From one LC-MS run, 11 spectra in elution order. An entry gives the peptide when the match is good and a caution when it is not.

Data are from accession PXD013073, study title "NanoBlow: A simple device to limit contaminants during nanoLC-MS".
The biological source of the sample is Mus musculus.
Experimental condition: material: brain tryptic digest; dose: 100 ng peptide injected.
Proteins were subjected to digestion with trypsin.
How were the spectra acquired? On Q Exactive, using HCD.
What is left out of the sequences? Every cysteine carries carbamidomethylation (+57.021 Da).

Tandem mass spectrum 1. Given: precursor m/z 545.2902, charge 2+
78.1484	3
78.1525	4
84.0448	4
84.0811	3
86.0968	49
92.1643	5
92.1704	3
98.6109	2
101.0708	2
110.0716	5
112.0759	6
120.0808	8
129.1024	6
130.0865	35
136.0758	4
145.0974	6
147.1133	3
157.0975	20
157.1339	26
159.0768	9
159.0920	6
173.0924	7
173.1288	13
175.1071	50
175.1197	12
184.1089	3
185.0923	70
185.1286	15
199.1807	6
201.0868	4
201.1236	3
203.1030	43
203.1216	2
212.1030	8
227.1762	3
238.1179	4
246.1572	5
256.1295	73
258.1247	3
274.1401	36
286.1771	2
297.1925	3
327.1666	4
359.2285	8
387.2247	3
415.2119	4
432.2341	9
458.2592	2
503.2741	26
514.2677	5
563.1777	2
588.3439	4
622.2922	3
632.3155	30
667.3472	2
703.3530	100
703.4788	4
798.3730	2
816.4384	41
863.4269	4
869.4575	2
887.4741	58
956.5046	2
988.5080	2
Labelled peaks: 175.1197 = y1+ +R, 246.1572 = y2+ +A, 432.2341 = y3+ +W, 503.2741 = y4+ +A, 632.3155 = y5+ +E, 703.3530 = y6+ +A, 816.4384 = y7+ +I, 887.4741 = y8+ +A, 203.1030 = b2+ +TT, 274.1401 = b3+ +A, 387.2247 = b4+ +I, 458.2592 = b5+ +A, 415.2119 = y3-NH3+, 869.4575 = y8-H2O+, 185.0923 = b2-H2O+, 256.1295 = b3-H2O+, 175.1071 = a2+, 359.2285 = a4+, 145.0974 = internal TA-CO, 157.1339 = internal AI-CO, 173.0924 = internal TA, 185.1286 = internal AI, 201.0868 = internal AE, 258.1247 = internal AW, 286.1771 = internal TAI, 84.0448 = E-H2O immonium, 86.0968 = L/I immonium, 159.0920 = W immonium
Rank 1: TTAIAEAWAR [firm]
Monoisotopic mass: 1088.5615 Da | Intensity explained: 78% | Neutral mass: 1088.566 Da | Cleavage: one end was not made by the enzyme

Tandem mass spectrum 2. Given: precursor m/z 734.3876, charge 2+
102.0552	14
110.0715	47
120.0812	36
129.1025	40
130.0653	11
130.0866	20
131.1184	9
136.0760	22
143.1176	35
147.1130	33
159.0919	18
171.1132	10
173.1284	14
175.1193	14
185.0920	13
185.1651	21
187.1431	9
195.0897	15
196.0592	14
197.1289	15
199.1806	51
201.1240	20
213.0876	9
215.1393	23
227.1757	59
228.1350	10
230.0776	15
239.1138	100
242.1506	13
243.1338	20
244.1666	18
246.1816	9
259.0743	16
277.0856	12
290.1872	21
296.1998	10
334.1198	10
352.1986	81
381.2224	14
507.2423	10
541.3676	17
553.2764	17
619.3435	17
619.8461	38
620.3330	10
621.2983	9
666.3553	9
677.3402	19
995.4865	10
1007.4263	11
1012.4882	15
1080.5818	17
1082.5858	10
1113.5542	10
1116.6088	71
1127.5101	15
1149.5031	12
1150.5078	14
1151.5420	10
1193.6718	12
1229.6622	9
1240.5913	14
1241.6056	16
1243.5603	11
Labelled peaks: 147.1130 = y1+ +K, 244.1666 = y2+ +P, 381.2224 = y3+ +H, 553.2764 = y5+ +GD, 666.3553 = y6+ +I, 1012.4882 = y9+ +SCV, 1127.5101 = y10+ +D, 1240.5913 = y11+ +L, 677.3402 = y12++ +L, 227.1757 = b2+ +LL, 129.1025 = y1-H2O+, 130.0866 = y1-NH3+, 199.1806 = a2+, 110.0715 = H immonium, 1241.6056 = y11+ isotope
Rank 1: LLLDSCVIGDHPK isolated at M+1 [firm]
Monoisotopic mass: 1465.7599 Da | Intensity explained: 29% | Neutral mass: 1466.761 Da (M+1 peak)

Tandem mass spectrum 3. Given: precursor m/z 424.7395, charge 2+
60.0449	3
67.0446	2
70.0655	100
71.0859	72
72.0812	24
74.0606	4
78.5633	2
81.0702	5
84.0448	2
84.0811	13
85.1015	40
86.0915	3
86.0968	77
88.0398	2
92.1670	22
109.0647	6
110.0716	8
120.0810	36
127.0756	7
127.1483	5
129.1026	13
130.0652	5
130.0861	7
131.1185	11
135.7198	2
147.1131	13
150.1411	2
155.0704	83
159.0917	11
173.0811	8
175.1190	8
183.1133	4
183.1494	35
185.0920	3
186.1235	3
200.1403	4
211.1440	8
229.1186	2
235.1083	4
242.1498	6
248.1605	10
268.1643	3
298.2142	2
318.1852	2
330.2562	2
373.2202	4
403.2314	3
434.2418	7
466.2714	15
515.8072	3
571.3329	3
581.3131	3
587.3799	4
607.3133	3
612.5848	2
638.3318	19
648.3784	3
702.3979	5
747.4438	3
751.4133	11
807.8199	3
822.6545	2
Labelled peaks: 147.1131 = y1+ +K, 248.1605 = y2+ +T, 434.2418 = y3+ +W, 581.3131 = y4+ +F, 638.3318 = y5+ +G, 751.4133 = y6+ +L, 211.1440 = b2+ +PL, 268.1643 = b3+ +G, 129.1026 = y1-H2O+, 130.0861 = y1-NH3+, 183.1494 = a2+, 70.0655 = P immonium, 74.0606 = T immonium, 84.0811 = K-NH3 immonium, 86.0968 = L/I immonium, 120.0810 = F immonium, 159.0917 = W immonium
Rank 1: PLGFWTK [good]
Monoisotopic mass: 847.4592 Da | Intensity explained: 48% | Neutral mass: 847.464 Da

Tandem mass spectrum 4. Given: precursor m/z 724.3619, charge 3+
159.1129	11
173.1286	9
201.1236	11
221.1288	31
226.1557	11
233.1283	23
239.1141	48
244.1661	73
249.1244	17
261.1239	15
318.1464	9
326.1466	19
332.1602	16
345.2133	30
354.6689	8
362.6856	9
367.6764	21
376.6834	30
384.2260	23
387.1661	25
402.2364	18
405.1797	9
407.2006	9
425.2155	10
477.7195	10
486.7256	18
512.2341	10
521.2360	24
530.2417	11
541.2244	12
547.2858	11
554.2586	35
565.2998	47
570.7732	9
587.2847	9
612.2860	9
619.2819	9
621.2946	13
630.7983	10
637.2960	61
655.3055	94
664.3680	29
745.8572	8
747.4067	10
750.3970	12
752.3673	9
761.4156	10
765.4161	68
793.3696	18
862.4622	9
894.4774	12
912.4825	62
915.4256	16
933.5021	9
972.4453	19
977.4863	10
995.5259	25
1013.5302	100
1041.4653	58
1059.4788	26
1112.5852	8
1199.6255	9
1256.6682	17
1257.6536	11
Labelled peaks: 244.1661 = y2+ +PK, 345.2133 = y3+ +T, 402.2364 = y4+ +G, 565.2998 = y5+ +Y, 664.3680 = y6+ +V, 765.4161 = y7+ +T, 912.4825 = y8+ +F, 1013.5302 = y9+ +T, 1199.6255 = y11+ +SV, 239.1141 = b2+ +TH, 326.1466 = b3+ +S, 425.2155 = b4+ +V, 554.2586 = b5+ +E, 655.3055 = b6+ +T, 376.6834 = b7++ +P, 915.4256 = b8+ +Y, 972.4453 = b9+ +G, 486.7256 = b9++, 1059.4788 = b10+ +S, 530.2417 = b10++, 226.1557 = y2-H2O+, 384.2260 = y4-H2O+, 547.2858 = y5-H2O+, 747.4067 = y7-H2O+, 894.4774 = y8-H2O+, 995.5259 = y9-H2O+, 407.2006 = b4-H2O+, 637.2960 = b6-H2O+, 367.6764 = b7-H2O++, 477.7195 = b9-H2O++, 1041.4653 = b10-H2O+, 521.2360 = b10-H2O++, 570.7732 = b11-H2O++, 621.2946 = b12-H2O++, 173.1286 = internal VT-CO, 201.1236 = internal VT, 221.1288 = internal TF-CO, 233.1283 = internal PY-CO, 249.1244 = internal TF, 261.1239 = internal PY, 318.1464 = internal PYG, 405.1797 = internal PYGS
Rank 1: THSVETPYGSVTFTVYGTPK [firm]
Monoisotopic mass: 2170.0582 Da | Intensity explained: 82% | Neutral mass: 2170.064 Da

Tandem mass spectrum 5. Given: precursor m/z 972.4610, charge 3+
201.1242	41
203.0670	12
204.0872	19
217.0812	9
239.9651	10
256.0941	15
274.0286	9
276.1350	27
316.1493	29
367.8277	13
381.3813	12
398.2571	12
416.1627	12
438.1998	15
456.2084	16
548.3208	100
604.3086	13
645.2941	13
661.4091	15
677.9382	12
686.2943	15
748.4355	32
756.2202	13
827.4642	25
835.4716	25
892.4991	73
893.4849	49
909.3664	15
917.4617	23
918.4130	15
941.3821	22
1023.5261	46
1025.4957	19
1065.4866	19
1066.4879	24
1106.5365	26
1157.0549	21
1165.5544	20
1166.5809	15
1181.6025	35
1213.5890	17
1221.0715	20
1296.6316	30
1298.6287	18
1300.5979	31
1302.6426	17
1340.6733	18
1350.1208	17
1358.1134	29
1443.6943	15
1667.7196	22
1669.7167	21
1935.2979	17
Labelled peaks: 548.3208 = y4+, 661.4091 = y5+ +I, 748.4355 = y6+ +S, 835.4716 = y7+ +S, 892.4991 = y8+ +G, 1023.5261 = y9+ +M, 1181.6025 = y11+ +GT, 1296.6316 = y12+ +D, 917.4617 = y17++, 1106.5365 = y20++ +YSQ, 1157.0549 = y21++ +T, 1300.5979 = y24++ +SAE, 1358.1134 = y25++ +D, 201.1242 = b2+ +SL, 316.1493 = b3+ +D, 456.2084 = b5-H2O+, 686.2943 = b7-H2O+, 203.0670 = internal DS, 217.0812 = internal Q(+0.98)S
Rank 1: SLDSAETYSQHAQ(+0.98)SLDGTMGSSIPLYR [fair] / SLDSAETYSQ(+0.98)HAQSLDGTMGSSIPLYR [speculative] / SLDSAETYSQHAQSLDGTMGSSIPLYR isolated at M+1 [speculative]
Neutral mass: 2914.361 Da

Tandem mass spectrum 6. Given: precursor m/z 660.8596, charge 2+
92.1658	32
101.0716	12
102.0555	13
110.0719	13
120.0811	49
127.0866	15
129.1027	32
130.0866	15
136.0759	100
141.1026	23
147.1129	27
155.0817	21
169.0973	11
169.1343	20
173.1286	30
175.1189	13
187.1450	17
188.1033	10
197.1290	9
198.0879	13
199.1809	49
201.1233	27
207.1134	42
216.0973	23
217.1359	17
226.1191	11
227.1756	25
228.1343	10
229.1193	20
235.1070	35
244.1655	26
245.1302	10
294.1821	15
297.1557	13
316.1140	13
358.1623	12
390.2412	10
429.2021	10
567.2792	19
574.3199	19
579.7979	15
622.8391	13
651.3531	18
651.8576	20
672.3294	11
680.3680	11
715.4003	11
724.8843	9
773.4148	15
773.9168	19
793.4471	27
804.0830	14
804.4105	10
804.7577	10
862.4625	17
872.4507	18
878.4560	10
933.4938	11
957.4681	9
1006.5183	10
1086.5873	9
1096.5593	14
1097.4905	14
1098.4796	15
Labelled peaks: 147.1129 = y1+ +K, 567.2792 = y4+ +TW(+31.99)T, 680.3680 = y5+ +I, 793.4471 = y6+ +L, 229.1193 = b2+ +ID, 358.1623 = b3+ +E, 429.2021 = b4+ +A, 129.1027 = y1-H2O+, 130.0866 = y1-NH3+, 201.1233 = a2+, 651.8576 = precursor-H2O++, 102.0555 = E immonium
Rank 1: IDEAVLITW(+31.99)TK [fair]
Neutral mass: 1319.705 Da

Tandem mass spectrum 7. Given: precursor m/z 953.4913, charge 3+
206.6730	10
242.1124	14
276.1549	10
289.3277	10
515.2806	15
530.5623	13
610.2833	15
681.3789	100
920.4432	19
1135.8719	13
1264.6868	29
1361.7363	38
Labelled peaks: 1264.6868 = y11+, 1361.7363 = y12+ +P, 681.3789 = y12++, 242.1124 = b3+ +GPS, 610.2833 = internal PSAQPE
Rank 1: GPSAQPEPDTGVTASTPPDSPQEPLLLR isolated at M+1 [tentative]
Neutral mass: 2857.452 Da (M+1 peak)

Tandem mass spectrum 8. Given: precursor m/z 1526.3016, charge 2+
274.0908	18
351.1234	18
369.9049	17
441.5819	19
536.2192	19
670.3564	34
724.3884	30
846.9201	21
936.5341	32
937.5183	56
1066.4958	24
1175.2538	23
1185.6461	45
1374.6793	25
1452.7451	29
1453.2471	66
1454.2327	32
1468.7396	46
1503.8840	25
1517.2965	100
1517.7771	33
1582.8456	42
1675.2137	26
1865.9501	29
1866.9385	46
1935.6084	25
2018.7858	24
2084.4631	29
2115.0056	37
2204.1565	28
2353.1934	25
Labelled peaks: 670.3564 = y6+, 937.5183 = y9+ +PAV, 1185.6461 = y11+ +FT, 1468.7396 = y14+ +PAD, 724.3884 = b6+, 936.5341 = b8+ +LV, 1582.8456 = b14+, 1865.9501 = b17+ +PAD, 1452.7451 = b27++, 1517.2965 = precursor-NH3++, 1453.2471 = b27++ isotope, 1866.9385 = b17+ isotope
Rank 1: LLSHCLLVTLASHHPADFTPAVHASLDK isolated at M+1 [good]
Monoisotopic mass: 3049.5808 Da | Intensity explained: 54% | Neutral mass: 3050.589 Da (M+1 peak)

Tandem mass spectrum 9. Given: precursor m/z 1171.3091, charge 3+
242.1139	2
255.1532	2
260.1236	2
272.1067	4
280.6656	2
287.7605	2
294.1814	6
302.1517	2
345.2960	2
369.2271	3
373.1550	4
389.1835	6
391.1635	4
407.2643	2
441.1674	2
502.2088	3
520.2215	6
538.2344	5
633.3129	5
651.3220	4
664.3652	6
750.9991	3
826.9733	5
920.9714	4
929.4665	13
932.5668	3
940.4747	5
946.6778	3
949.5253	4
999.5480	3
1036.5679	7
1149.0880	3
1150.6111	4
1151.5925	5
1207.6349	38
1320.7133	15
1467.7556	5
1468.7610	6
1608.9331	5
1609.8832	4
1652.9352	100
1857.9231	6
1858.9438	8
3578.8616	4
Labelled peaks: no assignments
Rank 1: unknown
Neutral mass: 3510.905 Da

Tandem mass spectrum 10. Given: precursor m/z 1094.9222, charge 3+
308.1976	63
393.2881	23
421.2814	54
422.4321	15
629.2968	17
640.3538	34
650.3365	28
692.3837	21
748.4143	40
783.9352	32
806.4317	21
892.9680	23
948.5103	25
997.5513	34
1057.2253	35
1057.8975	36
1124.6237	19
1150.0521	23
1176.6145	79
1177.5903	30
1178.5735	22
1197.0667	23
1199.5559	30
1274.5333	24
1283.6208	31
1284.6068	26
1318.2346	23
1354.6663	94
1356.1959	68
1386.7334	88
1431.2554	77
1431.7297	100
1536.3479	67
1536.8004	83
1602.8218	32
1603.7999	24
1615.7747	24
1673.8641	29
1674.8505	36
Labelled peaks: 1176.6145 = y10+, 1386.7334 = y12+ +PI, 1602.8218 = y14+ +SE, 1673.8641 = y15+ +A, 1431.2554 = y26++, 308.1976 = b3+ +LPP, 421.2814 = b4+ +L, 748.4143 = b14++, 948.5103 = b18++, 393.2881 = a4+
Rank 1: LPPLPSLTSQPHQVLASEPIPFSDLQQVSR isolated at M+1 [tentative]
Neutral mass: 3281.745 Da (M+1 peak)

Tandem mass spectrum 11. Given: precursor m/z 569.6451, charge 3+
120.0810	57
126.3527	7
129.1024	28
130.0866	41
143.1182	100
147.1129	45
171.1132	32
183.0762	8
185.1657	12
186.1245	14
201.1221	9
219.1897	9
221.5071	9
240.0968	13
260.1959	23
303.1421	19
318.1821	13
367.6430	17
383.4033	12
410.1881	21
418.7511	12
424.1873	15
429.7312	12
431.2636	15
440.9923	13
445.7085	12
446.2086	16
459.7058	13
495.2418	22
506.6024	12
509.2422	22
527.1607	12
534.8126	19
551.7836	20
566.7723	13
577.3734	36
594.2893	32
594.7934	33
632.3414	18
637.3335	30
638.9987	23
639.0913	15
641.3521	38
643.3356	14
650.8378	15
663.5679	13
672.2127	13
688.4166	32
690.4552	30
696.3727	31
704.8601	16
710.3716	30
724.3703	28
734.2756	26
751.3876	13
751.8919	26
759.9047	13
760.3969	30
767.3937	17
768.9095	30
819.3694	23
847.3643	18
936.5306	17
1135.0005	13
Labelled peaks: 147.1129 = y1+ +K, 260.1959 = y2+ +L, 577.3734 = y5+ +GIF, 690.4552 = y6+ +L, 768.9095 = y14++, 171.1132 = b2+ +AV, 734.2756 = b7+, 847.3643 = b8+ +L, 129.1024 = y1-H2O+, 130.0866 = y1-NH3+, 632.3414 = y12-NH3++, 696.3727 = y13-NH3++, 759.9047 = y14-H2O++, 760.3969 = y14-NH3++, 143.1182 = a2+, 819.3694 = a8+, 318.1821 = internal GIF, 431.2636 = internal LGIF, 120.0810 = F immonium
Rank 1: AVQQPDGLAVLGIFLK with a calcium ion in place of two protons (+37.947 Da) (unlocalised) [tentative]
Neutral mass: 1705.913 Da